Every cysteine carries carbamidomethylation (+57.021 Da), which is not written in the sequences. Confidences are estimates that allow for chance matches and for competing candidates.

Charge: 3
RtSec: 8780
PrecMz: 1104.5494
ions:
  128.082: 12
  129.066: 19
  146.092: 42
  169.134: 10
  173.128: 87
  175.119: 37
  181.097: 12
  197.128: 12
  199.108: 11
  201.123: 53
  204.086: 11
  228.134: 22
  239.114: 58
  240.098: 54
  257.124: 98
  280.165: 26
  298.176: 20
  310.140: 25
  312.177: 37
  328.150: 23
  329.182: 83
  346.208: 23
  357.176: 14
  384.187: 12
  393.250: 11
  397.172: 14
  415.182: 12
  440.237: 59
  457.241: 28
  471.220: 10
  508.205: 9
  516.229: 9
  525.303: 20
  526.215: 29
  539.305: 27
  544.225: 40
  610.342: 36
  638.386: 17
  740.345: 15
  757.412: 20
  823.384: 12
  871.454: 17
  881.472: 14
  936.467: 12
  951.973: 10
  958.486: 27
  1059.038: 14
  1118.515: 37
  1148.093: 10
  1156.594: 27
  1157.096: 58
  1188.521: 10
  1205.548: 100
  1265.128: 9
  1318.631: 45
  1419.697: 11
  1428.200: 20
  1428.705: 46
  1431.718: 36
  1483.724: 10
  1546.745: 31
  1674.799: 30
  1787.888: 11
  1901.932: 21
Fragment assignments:
- 175.119: y1 +R
- 312.177: y2 +H
- 440.237: y3 +Q
- 539.305: y4 +V
- 610.342: y5 +A
- 757.412: y6 +F
- 871.454: y7 +N
- 958.486: y8 +S
- 1118.515: y9 +C
- 1205.548: y10 +S
- 1318.631: y11 +L
- 1431.718: y12 +L
- 1546.745: y13 +D
- 1674.799: y14 +Q
- 1787.888: y15 +I
- 1901.932: y16 +N
- 1156.594: y20++
- 1428.200: y25++
- 201.123: b2 +TV
- 329.182: b3 +Q
- 457.241: b4 +Q
- 1188.521: y10-NH3
- 1419.697: y25-NH3++
- 1483.724: y26-NH3++
- 173.128: a2
- 169.134: internal-PV-CO
- 181.097: internal-PT-H2O
- 197.128: internal-PV
- 199.108: internal-PT
- 228.134: internal-VQ
- 257.124: internal-QQ
- 280.165: internal-PVT-H2O
- 298.176: internal-PVT
- 310.140: internal-PTE-H2O
- 328.150: internal-PTE
- 357.176: internal-IQD
- 415.182: internal-PTES
- 471.220: internal-NIQD
- 525.303: internal-PVTIN
- 544.225: internal-PTESE
- 638.386: internal-PVTINI
- 1157.096: y20++ M+1
- 1428.705: y25++ M+1
Putative peptide: TVQQPTESEPVTINIQDLLSCSNFAVQHR
Confidence in the match: almost certain
Mods: only the fixed ones
Monoisotopic mass: 3310.6252 Da
Error: +0.4 ppm
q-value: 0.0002
Organism: Homo sapiens
Measured neutral mass: 3310.626 Da

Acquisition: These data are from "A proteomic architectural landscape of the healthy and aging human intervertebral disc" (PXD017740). Source organism: Homo sapiens. Sample details: material: intervertebral disc; extract: 4M guanidine hydrochloride extract, tryptic peptides; fraction: high pH reversed-phase fraction 2. Proteins were cut into peptides with trypsin. How were the spectra acquired? On Orbitrap Fusion Lumos, using HCD.